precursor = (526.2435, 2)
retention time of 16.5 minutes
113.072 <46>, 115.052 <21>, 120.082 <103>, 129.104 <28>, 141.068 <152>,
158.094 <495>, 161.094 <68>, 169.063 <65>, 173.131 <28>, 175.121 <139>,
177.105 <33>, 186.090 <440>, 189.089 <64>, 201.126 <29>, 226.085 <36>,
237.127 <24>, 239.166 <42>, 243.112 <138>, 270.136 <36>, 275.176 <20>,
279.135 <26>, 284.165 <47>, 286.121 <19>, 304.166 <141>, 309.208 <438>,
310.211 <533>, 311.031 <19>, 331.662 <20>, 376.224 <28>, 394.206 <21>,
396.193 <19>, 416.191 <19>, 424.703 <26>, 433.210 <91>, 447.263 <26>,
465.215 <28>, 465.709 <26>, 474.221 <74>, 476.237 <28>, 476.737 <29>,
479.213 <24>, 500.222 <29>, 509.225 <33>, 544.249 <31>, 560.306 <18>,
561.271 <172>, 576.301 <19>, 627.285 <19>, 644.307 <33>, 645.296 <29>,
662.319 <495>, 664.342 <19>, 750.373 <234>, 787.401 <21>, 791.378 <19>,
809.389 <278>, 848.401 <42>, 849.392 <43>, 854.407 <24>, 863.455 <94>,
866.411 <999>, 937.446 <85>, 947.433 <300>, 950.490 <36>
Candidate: NAGFTQEER - firm, 99%
Chemical formula: C43H66N14O17
Precursor mass error: -0.6 ppm
Backbone bonds with an ion: 8 of 8
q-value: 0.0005
Taxon: Drosophila melanogaster
Order taken from the database: none
Ion assignments:
113.072 <46> (?), 115.052 <21> (?), 120.082 <103> (imm. F), 129.104 <28> (?), 141.068 <152> (?),
158.094 <495> (a2), 161.094 <68> (?), 169.063 <65> (b2-NH3), 173.131 <28> (?), 175.121 <139> (y1),
177.105 <33> (?), 186.090 <440> (b2), 189.089 <64> (?), 201.126 <29> (?), 226.085 <36> (b3-NH3),
237.127 <24> (?), 239.166 <42> (?), 243.112 <138> (b3), 270.136 <36> (?), 275.176 <20> (?),
279.135 <26> (?), 284.165 <47> (?), 286.121 <19> (?), 304.166 <141> (y2), 309.208 <438> (?),
310.211 <533> (?), 311.031 <19> (?), 331.662 <20> (y5 2+), 376.224 <28> (?), 394.206 <21> (?),
396.193 <19> (y6-H2O 2+), 416.191 <19> (?), 424.703 <26> (y7-H2O 2+), 433.210 <91> (y3), 447.263 <26> (?),
465.215 <28> (?), 465.709 <26> (?), 474.221 <74> (?), 476.237 <28> (?), 476.737 <29> (?),
479.213 <24> (?), 500.222 <29> (?), 509.225 <33> (?), 544.249 <31> (y4-NH3), 560.306 <18> (?),
561.271 <172> (y4), 576.301 <19> (?), 627.285 <19> (?), 644.307 <33> (y5-H2O), 645.296 <29> (y5-NH3),
662.319 <495> (y5), 664.342 <19> (?), 750.373 <234> (?), 787.401 <21> (?), 791.378 <19> (y6-H2O),
809.389 <278> (y6), 848.401 <42> (y7-H2O), 849.392 <43> (y7-NH3), 854.407 <24> (?), 863.455 <94> (?),
866.411 <999> (y7), 937.446 <85> (y8), 947.433 <300> (?), 950.490 <36> (?)

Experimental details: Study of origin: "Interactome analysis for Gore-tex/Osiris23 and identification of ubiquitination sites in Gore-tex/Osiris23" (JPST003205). Sample origin: Drosophila melanogaster. S2 cells transfected with HA- or Flag-tagged Gox; RIPA lysis; immunoprecipitation with antibody magnetic beads; digestion; nanoLC C18 with LTQ-Orbitrap Velos Pro (CID, experiment 1) or Orbitrap Eclipse with Aurora column (HCD, experiments 2-3), data-dependent. Conditions of this sample: strain: Schneider 2 (S2) cells; material: cultured cells; medium: Sf-900II serum-free medium. Proteins were digested with trypsin.